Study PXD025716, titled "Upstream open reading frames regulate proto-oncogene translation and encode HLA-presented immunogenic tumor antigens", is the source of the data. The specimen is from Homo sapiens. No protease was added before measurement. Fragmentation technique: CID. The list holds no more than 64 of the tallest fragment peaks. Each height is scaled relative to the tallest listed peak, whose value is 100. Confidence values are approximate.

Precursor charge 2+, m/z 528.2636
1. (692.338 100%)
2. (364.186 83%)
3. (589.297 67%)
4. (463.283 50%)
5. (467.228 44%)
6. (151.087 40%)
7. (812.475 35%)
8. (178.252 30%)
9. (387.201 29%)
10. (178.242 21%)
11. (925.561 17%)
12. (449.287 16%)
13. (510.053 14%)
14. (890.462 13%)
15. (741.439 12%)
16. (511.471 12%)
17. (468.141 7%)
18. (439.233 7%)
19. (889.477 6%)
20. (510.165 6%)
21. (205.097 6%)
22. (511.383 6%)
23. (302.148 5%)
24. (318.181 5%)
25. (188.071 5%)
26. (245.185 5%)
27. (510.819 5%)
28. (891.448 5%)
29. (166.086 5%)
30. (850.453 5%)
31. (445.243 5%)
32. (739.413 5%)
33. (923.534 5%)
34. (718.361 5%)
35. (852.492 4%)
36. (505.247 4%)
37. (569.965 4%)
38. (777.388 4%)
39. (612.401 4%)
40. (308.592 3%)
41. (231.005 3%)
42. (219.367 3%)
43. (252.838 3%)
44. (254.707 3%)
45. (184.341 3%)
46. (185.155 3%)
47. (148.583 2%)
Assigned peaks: 166.086 y1, 302.148 b3-H2O, 364.186 y3, 439.233 a4, 467.228 b4, 589.297 y5, 692.338 b6
First choice: ATFFPQPTF (good, 90%)
Share of listed intensity explained: 43%; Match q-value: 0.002; Species: Homo sapiens; Residues whose order the peaks leave open: A1-F4, P5-Q6, P7-T8